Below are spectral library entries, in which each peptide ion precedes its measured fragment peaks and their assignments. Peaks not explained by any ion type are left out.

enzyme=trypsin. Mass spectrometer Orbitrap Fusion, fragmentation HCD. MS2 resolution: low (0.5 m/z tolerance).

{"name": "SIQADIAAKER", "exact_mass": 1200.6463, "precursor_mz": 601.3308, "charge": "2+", "ms2": [[173.2, 100, "a2"], [175.2, 64, "y1"], [201.1, 36, "b2"], [301.2, 23, "a3"], [329.2, 19, "b3"], [432.2, 29, "y3"], [501.4, 37, "y9^2+"], [503.1, 37, "y4"], [515.2, 32, "b5"], [574.2, 36, "y5"], [802.3, 31, "y7"], [873.3, 61, "y8"], [874.4, 19, "y8 M+1"], [1001.4, 45, "y9"], [1002.5, 20, "y9 M+1"], [1027.6, 7, "b10"]]}
Match confidence: 0.99

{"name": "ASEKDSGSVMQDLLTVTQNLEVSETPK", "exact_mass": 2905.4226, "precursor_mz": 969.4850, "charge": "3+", "ms2": [[129.1, 46, "y1-H2O"], [147.0, 26, "y1"], [244.0, 62, "y2"], [345.2, 28, "y3"], [561.2, 43, "y5"], [660.5, 43, "y6"], [789.3, 28, "y7"], [861.4, 29, "b9"], [902.6, 34, "y8"], [992.4, 36, "b10"], [1016.5, 48, "y9"], [1017.5, 34, "y9 M+1"], [1144.5, 47, "y10"], [1235.5, 35, "b12"], [1245.6, 100, "y11"], [1246.6, 82, "y11 M+1"], [1344.6, 42, "y12"], [1445.8, 58, "y13"], [1446.8, 32, "y13 M+1"]]}
Match confidence: 0.99